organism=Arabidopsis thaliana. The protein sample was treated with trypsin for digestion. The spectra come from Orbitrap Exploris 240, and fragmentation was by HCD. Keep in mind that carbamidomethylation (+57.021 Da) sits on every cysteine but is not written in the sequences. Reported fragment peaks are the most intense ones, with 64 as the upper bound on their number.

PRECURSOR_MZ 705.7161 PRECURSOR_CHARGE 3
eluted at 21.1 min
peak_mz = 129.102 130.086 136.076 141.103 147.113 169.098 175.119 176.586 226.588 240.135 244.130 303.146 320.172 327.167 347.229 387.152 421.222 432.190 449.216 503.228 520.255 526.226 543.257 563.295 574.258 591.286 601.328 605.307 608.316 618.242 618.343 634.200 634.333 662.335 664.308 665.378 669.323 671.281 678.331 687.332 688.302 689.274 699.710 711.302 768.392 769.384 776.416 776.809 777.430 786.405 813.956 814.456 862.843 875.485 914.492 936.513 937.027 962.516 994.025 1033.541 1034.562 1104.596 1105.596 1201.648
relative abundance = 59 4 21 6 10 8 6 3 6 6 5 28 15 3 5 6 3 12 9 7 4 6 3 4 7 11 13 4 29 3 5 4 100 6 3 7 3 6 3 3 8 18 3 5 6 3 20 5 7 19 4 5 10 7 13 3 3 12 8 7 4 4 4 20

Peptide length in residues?
22 residues in total.

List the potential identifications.
KDGTSPTVKPAASVSGGVETVK - very high, 99%

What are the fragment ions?
129.102 y1-18
1201.648 y13
776.416 y8
786.405 b8
914.492 b9
601.328 y13^2
962.516 y10
147.113 y1
994.025 y21^2
1033.541 y11
665.378 y14^2
875.485 y9
240.135 int PAA
768.392 b8-18
347.229 y3
244.130 b2
814.456 y17^2 M+1
1105.596 y12 M+1
130.086 y1-17
813.956 y17^2
1104.596 y12
669.323 b7-18
687.332 b7
327.167 int PAAS
699.710 p-18^3
936.513 y20^2
769.384 b8-17

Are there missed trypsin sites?
1, located after K1.

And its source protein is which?
T1N15.25 (Q9LP61), residues 364 to 385; number of other genes with the same peptide: 4.